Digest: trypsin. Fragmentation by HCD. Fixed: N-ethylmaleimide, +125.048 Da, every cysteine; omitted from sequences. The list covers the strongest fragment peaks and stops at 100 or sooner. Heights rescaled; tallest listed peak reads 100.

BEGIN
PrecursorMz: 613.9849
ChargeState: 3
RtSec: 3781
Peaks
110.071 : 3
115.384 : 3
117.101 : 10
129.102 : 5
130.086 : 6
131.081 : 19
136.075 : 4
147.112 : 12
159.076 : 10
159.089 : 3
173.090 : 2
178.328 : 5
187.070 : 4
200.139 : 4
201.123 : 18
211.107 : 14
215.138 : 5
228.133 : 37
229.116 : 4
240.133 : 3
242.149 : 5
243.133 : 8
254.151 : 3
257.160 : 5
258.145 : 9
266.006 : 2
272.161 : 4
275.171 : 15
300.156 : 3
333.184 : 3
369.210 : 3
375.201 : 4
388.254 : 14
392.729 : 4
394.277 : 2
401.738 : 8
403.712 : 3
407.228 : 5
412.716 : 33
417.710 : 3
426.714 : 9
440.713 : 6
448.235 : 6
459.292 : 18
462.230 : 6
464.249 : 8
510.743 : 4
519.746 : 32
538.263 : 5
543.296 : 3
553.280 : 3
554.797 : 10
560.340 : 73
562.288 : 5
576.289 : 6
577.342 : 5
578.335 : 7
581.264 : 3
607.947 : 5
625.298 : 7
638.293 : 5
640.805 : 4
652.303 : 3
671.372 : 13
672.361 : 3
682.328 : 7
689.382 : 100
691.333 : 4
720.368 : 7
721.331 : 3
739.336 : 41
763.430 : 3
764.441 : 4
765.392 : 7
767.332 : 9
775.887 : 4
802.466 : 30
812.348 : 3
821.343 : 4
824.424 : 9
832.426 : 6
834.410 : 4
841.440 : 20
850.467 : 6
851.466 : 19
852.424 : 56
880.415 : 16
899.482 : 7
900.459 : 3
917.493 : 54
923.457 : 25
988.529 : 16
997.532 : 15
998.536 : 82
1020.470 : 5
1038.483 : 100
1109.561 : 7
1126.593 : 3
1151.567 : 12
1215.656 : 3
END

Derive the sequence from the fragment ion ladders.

A precursor at m/z 613.9849 with charge 3+ means a neutral mass of 1838.933 Da.

In the y series, reading runs from the C-terminus and begins at water plus a proton (19.018):
y1 147.112: +128.094 = K
y2 275.171: +128.059 = Q
y3 388.254: +113.083 = L/I
y4 459.292: +71.038 = A
y5 560.340: +101.048 = T
y6 689.382: +129.042 = E
y7 802.466: +113.084 = L/I
y8 917.493: +115.027 = D
y9 988.529: +71.036 = A
y 1215.656: +227.127 = possibly A + R, or L/I + N, or Q + V
Interval from the last y ion to the full peptide (MH+): 624.28 = an unread stretch

b series from the N-terminal end, starting value H+ (1.007):
b2 159.076: +158.069 = possibly A + S, or G + T
b3 272.161: +113.085 = L/I
b5 538.263: +266.102 = possibly E + H
b6 625.298: +87.035 = S
b 739.336: +114.038 = maybe N, or G + G
b 852.424: +113.088 = L/I
b 923.457: +71.033 = A
b 1038.483: +115.026 = D
b 1151.567: +113.084 = L/I

What the steps support is [158.069 Da]L[266.102 Da]S[114.038 Da]LADLETALQK; they leave the rest open. Any L could be I.

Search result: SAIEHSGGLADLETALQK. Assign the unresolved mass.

158.069: SA, 158.069 by calculation
266.102: EH, 266.102 by calculation
114.038: GG, 114.043 by calculation
The peptide's calculated mass is 1838.937 Da.

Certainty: 99%
What each peak is:
1038.483 b11
689.382 y6
560.340 y5
852.424 b9
917.493 y8
739.336 b8
519.746 b11++
802.466 y7
923.457 b10
841.440 y16++
131.081 a2
201.123 internal-DL-CO
459.292 y4
988.529 y9
275.171 y2
388.254 y3
671.372 y6-H2O
147.112 y1
1151.567 b12
159.076 b2
824.424 a9
258.145 y2-NH3
426.714 b9++
243.133 internal-IE
401.738 y7++
625.298 b6
899.482 y8-H2O
576.289 b12++
130.086 y1-NH3
462.230 b10++
257.160 y2-H2O
538.263 b5
242.149 internal-LQ
129.102 y1-H2O
215.138 internal-IE-CO
1020.470 b11-H2O
229.116 internal-DL
510.743 b11-H2O++
392.729 y7-H2O++
272.161 b3
640.805 b13++
834.410 b9-H2O
775.887 y15-H2O++
691.333 b14++
187.070 internal-AD
1215.656 y12
721.331 b8-H2O
417.710 b9-H2O++
300.156 internal-LAD
110.071 H immonium
672.361 y6-NH3
254.151 b3-H2O
900.459 y8-NH3
173.090 internal-TA
Probably co-isolated: VQFSSVLGPYK (2+), giving b2 228.133, b3 375.201, y3 407.228, y4 464.249, y7 763.430, y8 850.467, y9 997.532